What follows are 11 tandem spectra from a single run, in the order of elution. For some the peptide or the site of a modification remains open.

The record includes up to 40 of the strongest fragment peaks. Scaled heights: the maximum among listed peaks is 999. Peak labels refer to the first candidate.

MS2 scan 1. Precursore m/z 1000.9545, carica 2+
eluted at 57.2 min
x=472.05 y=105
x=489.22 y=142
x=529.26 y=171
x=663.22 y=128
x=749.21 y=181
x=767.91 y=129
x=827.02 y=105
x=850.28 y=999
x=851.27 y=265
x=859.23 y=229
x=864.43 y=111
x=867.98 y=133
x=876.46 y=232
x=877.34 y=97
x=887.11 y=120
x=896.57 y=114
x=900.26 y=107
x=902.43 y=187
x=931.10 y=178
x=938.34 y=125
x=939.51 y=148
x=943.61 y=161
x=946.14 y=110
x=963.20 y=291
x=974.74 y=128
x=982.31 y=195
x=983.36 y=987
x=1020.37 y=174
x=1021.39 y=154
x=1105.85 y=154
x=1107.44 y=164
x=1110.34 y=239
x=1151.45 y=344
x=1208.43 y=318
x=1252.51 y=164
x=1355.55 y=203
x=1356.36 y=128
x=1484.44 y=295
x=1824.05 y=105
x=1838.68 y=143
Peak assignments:
489.22  a5
749.21  y7
850.28  y8
851.27  y8 isotope
864.43  y17++
963.20  y9 or b9-H2O
1020.37  y10
1107.44  y11
1151.45  b11
1208.43  y12
1252.51  b12
1355.55  y13
1356.36  y13 isotope
1484.44  y14
1838.68  y18-H2O
Best hit: (cam)-SESGVEFTSGITSNQESGK
Estimated probability: 70%
Alternatives: none found

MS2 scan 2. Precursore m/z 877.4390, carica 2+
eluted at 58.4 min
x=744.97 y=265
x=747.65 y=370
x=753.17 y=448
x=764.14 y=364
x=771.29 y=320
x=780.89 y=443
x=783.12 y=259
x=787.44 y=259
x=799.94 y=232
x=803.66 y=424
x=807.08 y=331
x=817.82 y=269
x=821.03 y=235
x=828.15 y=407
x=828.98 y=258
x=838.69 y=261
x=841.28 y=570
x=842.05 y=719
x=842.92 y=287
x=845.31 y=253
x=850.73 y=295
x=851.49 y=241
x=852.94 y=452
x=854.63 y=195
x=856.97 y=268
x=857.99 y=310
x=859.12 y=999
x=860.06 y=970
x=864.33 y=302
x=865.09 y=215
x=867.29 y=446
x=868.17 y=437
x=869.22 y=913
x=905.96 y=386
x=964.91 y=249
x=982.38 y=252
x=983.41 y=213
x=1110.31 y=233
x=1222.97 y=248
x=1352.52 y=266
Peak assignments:
771.29  b8
841.28  y15++
869.22  y7
982.38  y8
1110.31  y9
1352.52  y12
Best hit: AMVVNGAQLSTYQQSR as its M+1 isotope
Estimated probability: 55%
Alternatives: none found

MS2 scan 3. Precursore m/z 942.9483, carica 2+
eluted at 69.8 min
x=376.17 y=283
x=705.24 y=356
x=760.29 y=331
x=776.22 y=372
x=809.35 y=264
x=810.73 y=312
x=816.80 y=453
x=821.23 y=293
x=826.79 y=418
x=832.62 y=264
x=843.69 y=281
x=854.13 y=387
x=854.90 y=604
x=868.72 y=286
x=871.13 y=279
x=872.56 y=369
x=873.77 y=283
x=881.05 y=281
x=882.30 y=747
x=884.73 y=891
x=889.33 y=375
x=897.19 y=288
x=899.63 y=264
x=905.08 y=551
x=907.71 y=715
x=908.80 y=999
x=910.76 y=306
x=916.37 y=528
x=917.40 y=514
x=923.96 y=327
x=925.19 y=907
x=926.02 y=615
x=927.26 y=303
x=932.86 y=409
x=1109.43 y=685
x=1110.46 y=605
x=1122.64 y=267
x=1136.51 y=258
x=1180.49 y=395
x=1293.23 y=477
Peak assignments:
376.17  y3
705.24  b5
776.22  b6
1109.43  y10
1110.46  y10 isotope
1180.49  y11
Best hit: (cam)-YQGWLAGANTQFDTQK
Estimated probability: 35%
Alternatives: none found

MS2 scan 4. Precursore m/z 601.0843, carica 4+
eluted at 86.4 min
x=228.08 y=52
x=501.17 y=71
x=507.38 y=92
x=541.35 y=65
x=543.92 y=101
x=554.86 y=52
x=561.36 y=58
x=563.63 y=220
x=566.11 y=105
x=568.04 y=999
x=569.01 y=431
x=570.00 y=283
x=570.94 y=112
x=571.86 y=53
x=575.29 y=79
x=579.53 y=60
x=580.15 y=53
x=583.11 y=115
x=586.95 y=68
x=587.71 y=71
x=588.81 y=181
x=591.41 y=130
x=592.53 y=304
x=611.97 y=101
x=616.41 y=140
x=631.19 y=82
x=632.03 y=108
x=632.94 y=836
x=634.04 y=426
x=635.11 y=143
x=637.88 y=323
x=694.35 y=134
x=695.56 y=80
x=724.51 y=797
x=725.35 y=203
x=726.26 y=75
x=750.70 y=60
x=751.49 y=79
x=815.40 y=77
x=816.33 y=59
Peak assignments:
228.08  b2
501.17  y12+++
507.38  b9++
554.86  b10-H2O++
563.63  b10++
637.88  y10++
694.35  y11++ or b12++
815.40  y13++
Best hit: KVDVLSEELLPYIIAEQERR as its M+1 isotope
Estimated probability: 99%
Alternatives: none found
Chemical formula: C107H178N28O34
Bond coverage: 5 of 19
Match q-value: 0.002

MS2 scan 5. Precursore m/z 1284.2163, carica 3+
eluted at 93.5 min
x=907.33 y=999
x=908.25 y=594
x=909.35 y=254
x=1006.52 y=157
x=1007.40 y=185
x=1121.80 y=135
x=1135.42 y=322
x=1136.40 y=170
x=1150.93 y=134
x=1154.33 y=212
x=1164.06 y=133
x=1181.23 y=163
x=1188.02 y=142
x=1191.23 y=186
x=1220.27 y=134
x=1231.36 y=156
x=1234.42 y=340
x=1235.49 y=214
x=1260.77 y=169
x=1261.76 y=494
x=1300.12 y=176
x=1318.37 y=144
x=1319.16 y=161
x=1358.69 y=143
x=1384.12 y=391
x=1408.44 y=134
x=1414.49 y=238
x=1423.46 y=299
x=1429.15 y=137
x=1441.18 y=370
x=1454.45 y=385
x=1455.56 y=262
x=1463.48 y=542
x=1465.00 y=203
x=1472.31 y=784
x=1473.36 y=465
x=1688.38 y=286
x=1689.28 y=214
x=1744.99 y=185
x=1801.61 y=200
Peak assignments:
907.33  y7
908.25  y7 isotope
1006.52  y8
1135.42  y9
1136.40  y9 isotope
1154.33  b19-H2O++
1234.42  y10
1235.49  y10 isotope
1261.76  y21++
1300.12  b22-H2O++
1318.37  y22++
1358.69  b23++
1423.46  b24++
1441.18  y24++
1454.45  y12
1455.56  y12 isotope
1463.48  b25-H2O++
1472.31  b25++
1744.99  y29++
1801.61  y30++
Best hit: TFNNGC(cam)YLDMIN(deam)C(cam)RGDDDYAGYVEVPLSFC(cam)QR
Estimated probability: 75%
Alternatives: TFNNGC(cam)YLDMINC(cam)RGDDDYAGYVEVPLSFC(cam)Q(deam)R (prob. 5%); TFNN(deam)GC(cam)YLDMINC(cam)RGDDDYAGYVEVPLSFC(cam)QR (prob. 5%)
Source protein: Kazal-like domain-containing protein (PIBRA_LOCUS6787, A0A9P0TMR3)

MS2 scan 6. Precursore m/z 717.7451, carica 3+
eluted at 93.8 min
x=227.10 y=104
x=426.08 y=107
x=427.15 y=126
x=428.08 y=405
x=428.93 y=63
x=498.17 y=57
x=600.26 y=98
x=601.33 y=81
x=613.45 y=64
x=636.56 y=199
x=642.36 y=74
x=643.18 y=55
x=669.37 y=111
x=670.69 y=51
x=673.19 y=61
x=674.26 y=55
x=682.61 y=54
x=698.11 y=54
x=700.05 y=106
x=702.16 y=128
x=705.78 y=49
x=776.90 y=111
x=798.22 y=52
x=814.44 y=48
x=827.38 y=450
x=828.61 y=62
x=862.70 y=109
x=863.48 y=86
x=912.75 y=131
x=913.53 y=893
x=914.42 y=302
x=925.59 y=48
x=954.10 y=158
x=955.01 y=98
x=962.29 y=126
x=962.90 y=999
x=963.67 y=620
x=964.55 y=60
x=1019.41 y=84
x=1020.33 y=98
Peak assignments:
227.10  b2
427.15  b4
498.17  b5
600.26  y6
776.90  y14++
814.44  y8
827.38  y15++
862.70  y16++
912.75  y17++
962.90  y18++
1019.41  y19++
Best hit: ILVTATDVIHSWTIPSLGVK as its M+1 isotope
Estimated probability: 90%
Alternatives: none found
Chemical formula: C100H164N24O28
Bond coverage: 8 of 19
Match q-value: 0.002

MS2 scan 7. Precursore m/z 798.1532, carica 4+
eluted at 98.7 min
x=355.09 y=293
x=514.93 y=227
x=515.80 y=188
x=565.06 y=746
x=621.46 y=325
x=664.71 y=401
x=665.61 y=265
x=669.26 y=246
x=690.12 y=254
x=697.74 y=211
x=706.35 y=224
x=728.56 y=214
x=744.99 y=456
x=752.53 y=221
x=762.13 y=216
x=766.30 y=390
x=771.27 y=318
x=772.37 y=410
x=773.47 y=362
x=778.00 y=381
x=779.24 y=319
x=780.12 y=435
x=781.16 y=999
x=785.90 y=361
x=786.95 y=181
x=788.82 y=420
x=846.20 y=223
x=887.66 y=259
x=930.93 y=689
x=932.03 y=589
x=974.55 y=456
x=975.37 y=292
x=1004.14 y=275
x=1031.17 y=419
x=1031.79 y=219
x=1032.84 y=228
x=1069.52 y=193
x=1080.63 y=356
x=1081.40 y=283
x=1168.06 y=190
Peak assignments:
565.06  b11++
621.46  b12++ or y15+++
766.30  b15++
887.66  y14++
930.93  y15++
974.55  y16++
1031.17  y17++
1080.63  y18++
Best hit: RQDSASVITAVISSDLGYYYGKEFLYSR as its M+1 isotope
Estimated probability: 65%
Alternatives: RQDSASVITAVISSDIGYYYGKEFLYSR as its M+1 isotope (prob. 25%)

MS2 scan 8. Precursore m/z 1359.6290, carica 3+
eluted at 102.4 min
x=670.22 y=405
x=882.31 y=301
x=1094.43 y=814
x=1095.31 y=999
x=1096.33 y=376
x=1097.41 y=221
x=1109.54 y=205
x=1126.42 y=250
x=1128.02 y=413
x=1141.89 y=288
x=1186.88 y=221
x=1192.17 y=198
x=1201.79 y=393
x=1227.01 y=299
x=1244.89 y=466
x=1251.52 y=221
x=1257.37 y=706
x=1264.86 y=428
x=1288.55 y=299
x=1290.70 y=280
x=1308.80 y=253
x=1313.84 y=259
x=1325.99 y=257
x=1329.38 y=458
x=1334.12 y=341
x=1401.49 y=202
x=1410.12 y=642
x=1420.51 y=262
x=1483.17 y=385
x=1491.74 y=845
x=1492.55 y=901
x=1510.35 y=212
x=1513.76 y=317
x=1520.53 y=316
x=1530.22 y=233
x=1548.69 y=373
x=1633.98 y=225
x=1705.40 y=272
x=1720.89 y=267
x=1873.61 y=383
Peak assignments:
670.22  y6
882.31  y8
1094.43  y10
1186.88  y21++
1251.52  y22++
1257.37  y11
1264.86  b21++
1308.80  y23++
1401.49  b23-NH3++ or b23-H2O++
1410.12  b23++
1420.51  y12
1491.74  b24++
1548.69  y13
1873.61  b31++
Best hit: REYLLAC(cam)DFYEDQESPVADLLQYYPDPDPEISPK as its M+1 isotope
Estimated probability: 90%
Alternatives: none found
Chemical formula: C184H267N41O62S
Bond coverage: 10 of 33
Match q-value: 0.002

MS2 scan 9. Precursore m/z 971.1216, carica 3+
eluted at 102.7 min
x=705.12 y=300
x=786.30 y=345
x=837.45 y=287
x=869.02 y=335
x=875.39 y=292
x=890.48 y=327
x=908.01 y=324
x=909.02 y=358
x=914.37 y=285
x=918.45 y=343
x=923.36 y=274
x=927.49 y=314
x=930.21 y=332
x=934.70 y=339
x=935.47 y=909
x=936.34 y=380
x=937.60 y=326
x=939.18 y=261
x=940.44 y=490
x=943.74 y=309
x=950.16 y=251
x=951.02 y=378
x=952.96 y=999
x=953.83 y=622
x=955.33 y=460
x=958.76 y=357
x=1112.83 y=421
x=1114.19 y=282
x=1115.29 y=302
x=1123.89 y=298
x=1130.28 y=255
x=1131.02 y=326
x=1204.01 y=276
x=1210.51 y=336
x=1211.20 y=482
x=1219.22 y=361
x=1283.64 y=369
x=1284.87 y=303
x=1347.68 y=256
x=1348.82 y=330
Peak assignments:
786.30  y8
869.02  b15++
914.37  y9
930.21  b8
940.44  y17++
1130.28  y20++
1210.51  y21++ or b21-H2O++
1283.64  y22++
1347.68  y24++
Best hit: TDGAFC(cam)DYTESDKMDFLQTLVGLGVK as its M+1 isotope
Estimated probability: 90%
Alternatives: none found
Chemical formula: C127H196N30O44S2
Bond coverage: 8 of 25
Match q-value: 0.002

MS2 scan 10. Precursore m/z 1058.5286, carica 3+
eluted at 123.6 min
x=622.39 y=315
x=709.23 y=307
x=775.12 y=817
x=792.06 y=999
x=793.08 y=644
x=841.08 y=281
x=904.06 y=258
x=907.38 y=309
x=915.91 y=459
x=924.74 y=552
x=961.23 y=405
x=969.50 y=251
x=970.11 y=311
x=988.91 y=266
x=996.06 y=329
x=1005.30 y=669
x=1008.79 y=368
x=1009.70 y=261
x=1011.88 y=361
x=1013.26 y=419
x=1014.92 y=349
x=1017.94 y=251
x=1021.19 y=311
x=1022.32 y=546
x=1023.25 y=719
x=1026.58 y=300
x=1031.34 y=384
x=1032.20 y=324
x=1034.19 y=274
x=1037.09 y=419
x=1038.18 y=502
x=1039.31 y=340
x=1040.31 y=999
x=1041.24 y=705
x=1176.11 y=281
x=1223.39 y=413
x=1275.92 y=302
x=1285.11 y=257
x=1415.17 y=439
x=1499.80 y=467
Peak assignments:
622.39  y5
709.23  y6
1176.11  b22++
1415.17  b26++
1499.80  b28++
Best hit: ELHDAVAGIGTDEEAIIEILC(cam)TLSNYGIR as its M+1 isotope
Estimated probability: 50%
Alternatives: ELHDAVAGIGTDEEAIIEILC(cam)TLSN(deam)YGIR (prob. 5%)

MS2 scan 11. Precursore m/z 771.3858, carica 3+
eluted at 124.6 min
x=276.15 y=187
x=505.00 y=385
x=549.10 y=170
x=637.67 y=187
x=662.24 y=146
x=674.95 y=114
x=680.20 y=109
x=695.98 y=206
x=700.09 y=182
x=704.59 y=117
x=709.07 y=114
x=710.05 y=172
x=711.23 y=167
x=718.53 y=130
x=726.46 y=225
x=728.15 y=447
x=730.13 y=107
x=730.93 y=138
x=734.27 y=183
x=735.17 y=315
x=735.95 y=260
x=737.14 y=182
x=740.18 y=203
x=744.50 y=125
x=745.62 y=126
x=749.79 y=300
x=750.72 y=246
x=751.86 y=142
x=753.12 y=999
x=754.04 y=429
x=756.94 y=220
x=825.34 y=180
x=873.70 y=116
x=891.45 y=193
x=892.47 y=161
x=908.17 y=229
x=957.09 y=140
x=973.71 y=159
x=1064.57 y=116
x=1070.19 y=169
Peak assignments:
276.15  y2
549.10  y4
662.24  y5
734.27  b7
825.34  b16++
891.45  y16++
908.17  y7
957.09  y17++
Best hit: ALDVMGFGAILSDLDMLC(cam)ITR as its M+1 isotope
Estimated probability: 75%
Alternatives: none found

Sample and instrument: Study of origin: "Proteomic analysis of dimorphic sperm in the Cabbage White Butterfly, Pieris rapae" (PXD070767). Sample from Pieris rapae rapae. Conditions of this sample: health: wild-caught adult male. The protease used was trypsin. Fragmentation: CID; instrument: Orbitrap Fusion Lumos. Fragments were measured at unit resolution, so match them within 0.5 m/z.